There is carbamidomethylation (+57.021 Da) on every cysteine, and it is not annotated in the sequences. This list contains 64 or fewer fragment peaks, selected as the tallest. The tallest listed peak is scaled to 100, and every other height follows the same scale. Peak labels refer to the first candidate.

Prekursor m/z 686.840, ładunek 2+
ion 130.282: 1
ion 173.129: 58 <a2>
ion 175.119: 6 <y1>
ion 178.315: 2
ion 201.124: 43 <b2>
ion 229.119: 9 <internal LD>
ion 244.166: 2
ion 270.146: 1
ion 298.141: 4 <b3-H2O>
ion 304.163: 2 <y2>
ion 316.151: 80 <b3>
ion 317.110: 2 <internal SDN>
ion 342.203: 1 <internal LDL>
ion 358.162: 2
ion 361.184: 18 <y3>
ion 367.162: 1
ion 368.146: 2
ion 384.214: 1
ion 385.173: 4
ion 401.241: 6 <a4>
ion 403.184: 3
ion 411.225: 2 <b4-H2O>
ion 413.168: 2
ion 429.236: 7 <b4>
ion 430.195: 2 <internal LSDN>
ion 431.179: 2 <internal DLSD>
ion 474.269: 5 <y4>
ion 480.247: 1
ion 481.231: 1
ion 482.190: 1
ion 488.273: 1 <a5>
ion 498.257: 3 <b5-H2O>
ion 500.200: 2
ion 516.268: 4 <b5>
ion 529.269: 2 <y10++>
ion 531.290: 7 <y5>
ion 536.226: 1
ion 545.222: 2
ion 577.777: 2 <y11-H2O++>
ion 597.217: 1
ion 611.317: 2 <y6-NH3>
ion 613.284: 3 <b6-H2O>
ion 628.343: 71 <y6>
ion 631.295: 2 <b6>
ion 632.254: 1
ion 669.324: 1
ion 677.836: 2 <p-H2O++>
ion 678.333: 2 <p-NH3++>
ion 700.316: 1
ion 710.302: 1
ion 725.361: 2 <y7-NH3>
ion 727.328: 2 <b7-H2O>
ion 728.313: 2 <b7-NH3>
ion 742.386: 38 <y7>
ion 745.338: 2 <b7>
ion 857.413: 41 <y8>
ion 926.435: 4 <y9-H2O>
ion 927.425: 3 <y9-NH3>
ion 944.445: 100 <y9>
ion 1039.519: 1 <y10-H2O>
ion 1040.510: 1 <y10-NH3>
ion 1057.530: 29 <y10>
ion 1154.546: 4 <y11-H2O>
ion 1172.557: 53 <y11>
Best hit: SLDLSDNPGLGER [0.99]
Mods: none; Molecular formula: C56H93N17O23; Theoretical neutral mass: 1371.6630 Da; Matched intensity: 95%; Bond coverage: 11 of 12; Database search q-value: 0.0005; Order not shown by the fragments: S1-L2

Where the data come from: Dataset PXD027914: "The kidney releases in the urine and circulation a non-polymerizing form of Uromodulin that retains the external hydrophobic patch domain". Sample origin: Homo sapiens. Conditions of this sample: method: Orbitrap Fusion Lumos, trypsin digest, EThcD. The enzyme used for digestion was trypsin. The method of fragmentation was HCD.